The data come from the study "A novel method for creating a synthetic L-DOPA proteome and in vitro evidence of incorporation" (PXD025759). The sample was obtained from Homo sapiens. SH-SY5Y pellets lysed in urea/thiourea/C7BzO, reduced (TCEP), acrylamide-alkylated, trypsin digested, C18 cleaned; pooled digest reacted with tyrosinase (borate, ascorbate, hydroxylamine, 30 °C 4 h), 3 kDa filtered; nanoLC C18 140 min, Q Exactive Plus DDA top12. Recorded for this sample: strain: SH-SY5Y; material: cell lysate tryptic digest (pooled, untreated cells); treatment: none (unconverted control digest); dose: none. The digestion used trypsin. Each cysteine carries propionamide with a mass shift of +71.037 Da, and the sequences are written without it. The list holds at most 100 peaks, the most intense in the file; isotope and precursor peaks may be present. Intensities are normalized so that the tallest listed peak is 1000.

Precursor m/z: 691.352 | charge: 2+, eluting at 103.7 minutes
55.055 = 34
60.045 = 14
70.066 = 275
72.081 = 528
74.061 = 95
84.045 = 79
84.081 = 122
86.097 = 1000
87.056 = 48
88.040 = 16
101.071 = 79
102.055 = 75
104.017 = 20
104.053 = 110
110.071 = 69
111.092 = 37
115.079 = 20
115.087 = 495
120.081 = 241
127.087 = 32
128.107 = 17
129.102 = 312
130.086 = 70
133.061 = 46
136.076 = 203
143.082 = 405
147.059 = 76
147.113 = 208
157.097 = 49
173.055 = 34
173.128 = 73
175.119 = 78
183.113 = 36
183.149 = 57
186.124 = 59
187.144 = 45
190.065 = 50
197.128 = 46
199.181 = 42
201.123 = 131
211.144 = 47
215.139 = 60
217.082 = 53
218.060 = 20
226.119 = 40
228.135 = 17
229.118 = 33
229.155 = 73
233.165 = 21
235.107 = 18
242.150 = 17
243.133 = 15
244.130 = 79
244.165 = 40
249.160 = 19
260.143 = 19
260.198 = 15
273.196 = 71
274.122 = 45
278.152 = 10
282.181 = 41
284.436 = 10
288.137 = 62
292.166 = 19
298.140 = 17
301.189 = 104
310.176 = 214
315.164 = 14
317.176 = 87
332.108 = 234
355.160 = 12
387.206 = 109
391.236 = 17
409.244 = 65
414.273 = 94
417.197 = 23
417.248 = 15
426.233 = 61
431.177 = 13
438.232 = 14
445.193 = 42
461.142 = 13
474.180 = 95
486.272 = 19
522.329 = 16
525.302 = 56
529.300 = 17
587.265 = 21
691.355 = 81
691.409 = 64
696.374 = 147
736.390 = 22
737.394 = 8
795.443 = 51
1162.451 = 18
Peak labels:
  147.113 y1 +K
  310.176 y2 +Y
  409.244 y3 +V
  522.329 y4 +L
  696.374 y5 +C
  795.443 y6 +V
  143.082 b1 +[+43.0058]-V
  244.130 b2 +T
  474.180 b4 +DD
  587.265 b5 +L
  129.102 y1-H2O
  130.086 y1-NH3
  292.166 y2-H2O
  391.236 y3-H2O
  226.119 b2-H2O
  115.087 a1
  691.355 parent^2
  201.123 int DL-CO
  217.082 int TD
  229.118 int DL
  260.143 int CL-CO
  274.122 int VC
  288.137 int CL
  332.108 int TDD
  387.206 int LVC
  445.193 int TDDL
  486.272 int VCLV
  72.081 imm V
  74.061 imm T
  84.081 imm K-NH3
  86.097 imm L/I
  88.040 imm D
  136.076 imm Y
Ranked matches: {"[+43.0058]-VTDDLVCLVYK": "70%", "none of these": "30%"}
Measured neutral mass: 1380.689 Da